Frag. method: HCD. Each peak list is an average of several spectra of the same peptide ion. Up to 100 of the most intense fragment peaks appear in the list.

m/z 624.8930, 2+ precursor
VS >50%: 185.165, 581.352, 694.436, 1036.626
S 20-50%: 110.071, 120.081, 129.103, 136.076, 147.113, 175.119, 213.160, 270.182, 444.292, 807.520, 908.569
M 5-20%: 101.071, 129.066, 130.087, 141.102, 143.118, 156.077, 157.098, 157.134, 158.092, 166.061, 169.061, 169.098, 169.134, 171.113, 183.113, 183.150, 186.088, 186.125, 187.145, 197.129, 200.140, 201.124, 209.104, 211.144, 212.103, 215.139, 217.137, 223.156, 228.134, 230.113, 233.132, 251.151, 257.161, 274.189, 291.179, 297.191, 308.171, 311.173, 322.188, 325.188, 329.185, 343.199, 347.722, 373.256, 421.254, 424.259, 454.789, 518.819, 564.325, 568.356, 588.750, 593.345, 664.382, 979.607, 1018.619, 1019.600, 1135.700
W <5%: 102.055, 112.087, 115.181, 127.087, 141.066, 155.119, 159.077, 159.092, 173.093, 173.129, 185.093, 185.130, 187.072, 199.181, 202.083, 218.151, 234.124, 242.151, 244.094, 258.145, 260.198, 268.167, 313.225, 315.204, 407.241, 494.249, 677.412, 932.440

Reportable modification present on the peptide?
None to report.

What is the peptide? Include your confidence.
LVGATILHAVVR
Estimated confidence: very high, 99%
Competing matches: nothing close

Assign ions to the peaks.
int. GA-CO: 101.07
imm(H): 110.07
imm(R-NH3): 112.09
int. GA: 129.07
int. VG-CO: 129.10
int. AV-CO: 143.12
int. VG: 157.10
y1-NH3: 158.09
int. AV: 171.11
int. AT: 173.09
y1: 175.12
a2: 185.17
int. TI-CO: 187.15
int. TI-H2O: 197.13
int. HA: 209.10
int. GAT-H2O: 212.10
b2: 213.16
int. TI: 215.14
int. LH-CO: 223.16
int. VGA: 228.13
int. GAT: 230.11
int. LH: 251.15
y2-NH3: 257.16
b3: 270.18
y2: 274.19
int. HAV: 308.17
int. LHA: 322.19
int. VGAT: 329.19
int. GATI: 343.20
y6 2+: 347.72
y3: 373.26
int. HAVV: 407.24
int. LHAV: 421.25
b5-H2O: 424.26
y4: 444.29
y8 2+: 454.79
y10 2+: 518.82
y5-NH3: 564.33
y11 2+: 568.36
y5: 581.35
y6-NH3: 677.41
y6: 694.44
y7: 807.52
y8: 908.57
y9: 979.61
y10-H2O: 1018.62
y10-NH3: 1019.60
y10: 1036.63
y11: 1135.70

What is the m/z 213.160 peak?
The ion at m/z 213.160 is b2, corresponding to the first 2 residues (LV), charge 1+.

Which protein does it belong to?
Formamidopyrimidine-DNA glycosylase (mutM, P05523), residues 18 to 29.

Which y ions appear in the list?
y1, y2, y3, y4, y5, y6, y7, y8, y9, y10 and y11.